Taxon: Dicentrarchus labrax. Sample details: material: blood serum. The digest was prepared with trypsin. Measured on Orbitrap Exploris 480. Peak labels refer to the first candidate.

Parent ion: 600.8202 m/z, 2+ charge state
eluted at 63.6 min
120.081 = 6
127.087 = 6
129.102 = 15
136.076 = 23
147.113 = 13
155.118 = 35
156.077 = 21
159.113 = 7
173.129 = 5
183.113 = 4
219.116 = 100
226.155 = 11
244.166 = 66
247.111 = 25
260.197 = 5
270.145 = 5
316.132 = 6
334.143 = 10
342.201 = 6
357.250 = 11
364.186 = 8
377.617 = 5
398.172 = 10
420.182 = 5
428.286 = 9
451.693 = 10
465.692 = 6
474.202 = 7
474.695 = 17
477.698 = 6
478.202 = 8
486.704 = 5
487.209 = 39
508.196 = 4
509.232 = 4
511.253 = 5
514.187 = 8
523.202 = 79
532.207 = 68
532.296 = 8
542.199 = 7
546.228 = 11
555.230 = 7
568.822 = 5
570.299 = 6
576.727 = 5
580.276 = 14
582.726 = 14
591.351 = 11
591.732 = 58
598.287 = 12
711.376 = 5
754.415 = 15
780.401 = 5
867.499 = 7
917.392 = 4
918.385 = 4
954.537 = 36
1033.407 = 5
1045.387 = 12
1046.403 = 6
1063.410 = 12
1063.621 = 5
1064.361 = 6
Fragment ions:
| m/z | ion |
|---|---|
| 147.113 | y1 |
| 244.166 | y2 |
| 357.250 | y3 |
| 428.286 | y4 |
| 591.351 | y5 |
| 754.415 | y6 |
| 867.499 | y7 |
| 954.537 | y8 |
| 247.111 | b2 |
| 334.143 | b3 |
| 129.102 | y1-H2O |
| 226.155 | y2-H2O |
| 183.113 | b2-CH4SO |
| 270.145 | b3-CH4SO |
| 316.132 | b3-H2O |
| 219.116 | a2 |
| 568.822 | precursor-CH4SO^2 |
| 364.186 | int SLY |
| 398.172 | int YYA |
| 511.253 | int LYYA |
| 136.076 | immonium Y |
Candidate peptides:
1. M[Oxidation]VSLYYALPK (99%)
PTMs: oxidation on M1; Molecular formula: C57H89N11O15S; Calculated monoisotopic mass: 1199.6260 Da; Intensity explained: 41%; Backbone bonds with an ion: 8 of 9; Observed mass: 1199.626 Da; Order not fixed by the main ion series: M1-V2